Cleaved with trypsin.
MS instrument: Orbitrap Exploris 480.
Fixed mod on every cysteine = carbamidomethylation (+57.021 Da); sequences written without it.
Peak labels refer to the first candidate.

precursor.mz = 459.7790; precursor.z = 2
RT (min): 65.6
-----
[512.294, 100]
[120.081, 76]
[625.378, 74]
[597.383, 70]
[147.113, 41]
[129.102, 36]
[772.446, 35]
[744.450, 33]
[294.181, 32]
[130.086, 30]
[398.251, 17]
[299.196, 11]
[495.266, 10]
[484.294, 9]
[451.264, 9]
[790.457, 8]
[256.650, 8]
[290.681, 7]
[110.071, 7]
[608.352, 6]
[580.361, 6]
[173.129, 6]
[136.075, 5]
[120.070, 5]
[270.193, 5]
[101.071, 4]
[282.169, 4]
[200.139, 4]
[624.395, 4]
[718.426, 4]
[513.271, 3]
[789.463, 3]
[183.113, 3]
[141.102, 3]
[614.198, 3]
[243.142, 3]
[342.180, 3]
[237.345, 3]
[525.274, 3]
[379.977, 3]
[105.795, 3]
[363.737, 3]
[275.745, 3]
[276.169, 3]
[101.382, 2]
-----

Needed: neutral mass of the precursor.
917.543 Da, where the mass equals 2 times (m/z − 1.00728).

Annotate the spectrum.
101.071: imm. Q, 120.081: imm. F, 129.102: y1-H2O, 130.086: y1-NH3, 147.113: y1, 256.650: b4++, 270.193: b2, 276.169: y2-H2O, 294.181: y2, 398.251: b3, 451.264: precursor-NH3++, 495.266: b4-NH3, 512.294: b4, 597.383: a5, 608.352: b5-NH3, 625.378: b5, 744.450: a6, 772.446: b6

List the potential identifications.
RLQNIFK (0.98)

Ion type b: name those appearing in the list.
b2, b3, b4, b5 and b6.